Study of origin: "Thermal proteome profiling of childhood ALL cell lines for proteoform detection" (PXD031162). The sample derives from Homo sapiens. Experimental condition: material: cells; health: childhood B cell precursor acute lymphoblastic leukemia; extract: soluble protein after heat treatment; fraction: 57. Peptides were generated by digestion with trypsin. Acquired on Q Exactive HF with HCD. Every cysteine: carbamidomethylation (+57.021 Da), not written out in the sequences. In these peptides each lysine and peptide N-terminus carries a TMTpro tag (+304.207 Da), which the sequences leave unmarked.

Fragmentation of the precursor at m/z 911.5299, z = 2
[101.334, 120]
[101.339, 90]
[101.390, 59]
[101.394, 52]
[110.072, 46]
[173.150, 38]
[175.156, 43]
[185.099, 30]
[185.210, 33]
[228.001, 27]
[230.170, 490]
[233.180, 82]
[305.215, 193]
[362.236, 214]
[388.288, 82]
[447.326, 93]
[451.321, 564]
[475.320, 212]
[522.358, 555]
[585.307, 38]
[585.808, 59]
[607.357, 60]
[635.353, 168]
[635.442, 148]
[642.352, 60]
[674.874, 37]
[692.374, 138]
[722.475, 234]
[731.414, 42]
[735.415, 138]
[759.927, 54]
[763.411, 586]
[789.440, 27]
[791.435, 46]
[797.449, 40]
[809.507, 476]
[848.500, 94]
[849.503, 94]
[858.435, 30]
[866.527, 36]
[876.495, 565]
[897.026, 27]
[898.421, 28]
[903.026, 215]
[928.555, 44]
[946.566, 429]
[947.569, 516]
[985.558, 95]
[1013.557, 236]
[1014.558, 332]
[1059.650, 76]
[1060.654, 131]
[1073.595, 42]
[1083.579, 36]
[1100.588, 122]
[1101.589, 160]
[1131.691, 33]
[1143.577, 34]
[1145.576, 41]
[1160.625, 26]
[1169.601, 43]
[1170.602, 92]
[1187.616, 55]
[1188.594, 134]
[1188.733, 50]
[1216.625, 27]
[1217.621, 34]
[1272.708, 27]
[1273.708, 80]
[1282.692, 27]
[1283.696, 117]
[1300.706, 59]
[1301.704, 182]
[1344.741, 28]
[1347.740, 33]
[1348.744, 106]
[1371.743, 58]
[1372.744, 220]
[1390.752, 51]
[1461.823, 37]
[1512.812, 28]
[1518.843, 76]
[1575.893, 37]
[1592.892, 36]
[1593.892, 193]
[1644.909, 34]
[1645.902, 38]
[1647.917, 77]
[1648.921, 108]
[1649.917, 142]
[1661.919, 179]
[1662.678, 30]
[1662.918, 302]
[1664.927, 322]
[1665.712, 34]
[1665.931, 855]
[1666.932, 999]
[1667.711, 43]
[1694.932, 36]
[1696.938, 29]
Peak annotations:
110.07  Imm-H
305.22  intact tag
362.24  b1
447.33  a2
451.32  y1
475.32  b2
522.36  y2
585.31  b9-H2O++
607.36  a3
635.35  b3
635.44  y3
692.37  b4
722.48  y4
735.42  a5
763.41  b5
809.51  y5
848.50  a6
849.50  a6 isotope
876.50  b6
928.56  y6-H2O
946.57  y6
947.57  y6 isotope
985.56  a7
1013.56  b7
1059.65  y7
1100.59  b8
1101.59  b8 isotope
1169.60  b9-H2O
1187.62  b9
1272.71  a10
1282.69  b10-H2O
1300.71  b10
1347.74  y10
1371.74  b11
Proposed sequence: GLCGAIHSSIAK
P(correct): 0.99
Formula: C67[13C]14H138N18[15N]4O22S | Monoisotopic mass: 1821.0428 Da | Mass error: +1.4 ppm | Protein: ATP synthase F(1) complex subunit gamma, mitochondrial (ATP5F1C, P36542) | Location: 101-112 | Taxon: Homo sapiens | Observed mass: 1821.045 Da | Residues the ladder does not order: none